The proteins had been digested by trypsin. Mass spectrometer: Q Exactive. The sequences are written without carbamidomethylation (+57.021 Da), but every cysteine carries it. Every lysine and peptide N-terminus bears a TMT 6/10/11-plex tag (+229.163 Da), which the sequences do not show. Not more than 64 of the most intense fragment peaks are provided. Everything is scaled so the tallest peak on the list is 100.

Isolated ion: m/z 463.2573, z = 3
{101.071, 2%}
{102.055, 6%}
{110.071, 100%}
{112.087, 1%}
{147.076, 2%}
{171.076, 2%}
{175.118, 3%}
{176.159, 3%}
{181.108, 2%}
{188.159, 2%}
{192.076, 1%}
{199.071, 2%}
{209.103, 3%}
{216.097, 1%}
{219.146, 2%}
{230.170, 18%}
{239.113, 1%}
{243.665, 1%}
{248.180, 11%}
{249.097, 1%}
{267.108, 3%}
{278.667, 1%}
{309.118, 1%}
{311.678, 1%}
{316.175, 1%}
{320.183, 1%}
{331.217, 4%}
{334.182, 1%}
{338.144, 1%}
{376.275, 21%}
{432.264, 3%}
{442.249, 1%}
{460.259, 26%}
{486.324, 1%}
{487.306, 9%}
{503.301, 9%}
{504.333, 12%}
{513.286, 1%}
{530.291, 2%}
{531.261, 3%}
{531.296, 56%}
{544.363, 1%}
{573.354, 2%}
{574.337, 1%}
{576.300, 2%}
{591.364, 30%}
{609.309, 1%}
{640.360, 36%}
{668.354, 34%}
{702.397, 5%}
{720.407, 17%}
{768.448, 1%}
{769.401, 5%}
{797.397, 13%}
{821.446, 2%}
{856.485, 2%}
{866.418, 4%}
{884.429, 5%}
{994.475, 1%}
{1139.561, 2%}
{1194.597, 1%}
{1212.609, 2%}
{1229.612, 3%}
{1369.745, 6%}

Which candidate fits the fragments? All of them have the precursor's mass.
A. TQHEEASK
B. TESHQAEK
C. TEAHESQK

Result: C, TEAHESQK. Matching the b and y ions to the spectrum gives 2 for A, 3 for B and 10 for C.

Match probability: 99%
Assignments:
376.28 → y1 +K
504.33 → y2 +Q
591.36 → y3 +S
720.41 → y4 +E
331.22 → b1 +T
460.26 → b2 +E
531.30 → b3 +A
668.35 → b4 +H
797.40 → b5 +E
884.43 → b6 +S
486.32 → y2-H2O
487.31 → y2-NH3
573.35 → y3-H2O
574.34 → y3-NH3
702.40 → y4-H2O
442.25 → b2-H2O
513.29 → b3-H2O
866.42 → b6-H2O
994.48 → b7-H2O
432.26 → a2
503.30 → a3
640.36 → a4
769.40 → a5
181.11 → internal AH-CO
209.10 → internal AH
216.10 → internal SQ
239.11 → internal HE-CO
249.10 → internal HE-H2O
267.11 → internal HE
338.14 → internal EAH
101.07 → immonium Q
102.06 → immonium E
110.07 → immonium H
230.17 → whole tag